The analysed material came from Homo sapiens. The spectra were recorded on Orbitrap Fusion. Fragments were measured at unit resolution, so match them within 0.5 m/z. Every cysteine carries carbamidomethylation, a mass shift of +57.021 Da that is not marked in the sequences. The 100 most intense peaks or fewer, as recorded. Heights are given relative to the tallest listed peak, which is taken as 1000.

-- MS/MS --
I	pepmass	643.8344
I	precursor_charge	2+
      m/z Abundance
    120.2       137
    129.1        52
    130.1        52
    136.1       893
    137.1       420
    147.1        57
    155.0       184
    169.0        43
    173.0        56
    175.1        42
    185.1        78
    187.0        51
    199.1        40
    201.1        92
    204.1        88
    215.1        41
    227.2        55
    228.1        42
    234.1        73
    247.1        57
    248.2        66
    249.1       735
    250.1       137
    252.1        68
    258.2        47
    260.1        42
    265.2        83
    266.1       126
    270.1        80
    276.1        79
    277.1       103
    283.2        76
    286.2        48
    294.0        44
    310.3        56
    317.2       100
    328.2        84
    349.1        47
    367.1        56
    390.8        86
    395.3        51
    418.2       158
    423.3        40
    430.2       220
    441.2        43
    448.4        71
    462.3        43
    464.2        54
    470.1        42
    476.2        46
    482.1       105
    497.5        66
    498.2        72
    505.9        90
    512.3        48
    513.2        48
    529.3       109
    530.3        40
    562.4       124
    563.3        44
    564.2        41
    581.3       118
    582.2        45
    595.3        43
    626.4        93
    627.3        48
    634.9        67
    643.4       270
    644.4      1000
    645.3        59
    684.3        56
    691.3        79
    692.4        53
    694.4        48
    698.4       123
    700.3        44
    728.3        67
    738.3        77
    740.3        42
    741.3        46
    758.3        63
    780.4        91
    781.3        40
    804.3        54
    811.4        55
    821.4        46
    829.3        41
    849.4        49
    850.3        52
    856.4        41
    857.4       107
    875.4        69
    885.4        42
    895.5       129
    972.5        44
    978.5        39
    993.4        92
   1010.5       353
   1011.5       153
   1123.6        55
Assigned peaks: 155.0 [y1] | 283.2 [y2] | 430.2 [y3] | 529.3 [y4] | 780.4 [y6] | 390.8 [y6++] | 895.5 [y7] | 1010.5 [y8] | 505.9 [y8++] | 1123.6 [y9] | 562.4 [y9++] | 277.1 [b2] | 758.3 [b6] | 857.4 [b7] | 265.2 [y2-H2O] | 266.1 [y2-NH3] | 512.3 [y4-NH3] | 993.4 [y8-NH3] | 740.3 [b6-H2O] | 741.3 [b6-NH3] | 249.1 [a2] | 829.3 [a7] | 626.4 [y5-H2O or b5-NH3] | 120.2 [imm. F] | 530.3 [y4 iso1] | 781.3 [y6 iso1] | 1011.5 [y8 iso1]
Top hit: YIDDK(+8)DVFQK(+8) - confident, 99%
PTMs: a heavy SILAC label on K5 and a heavy SILAC label on K10 | Species: Homo sapiens | Order not fixed by the main ion series: K5-D6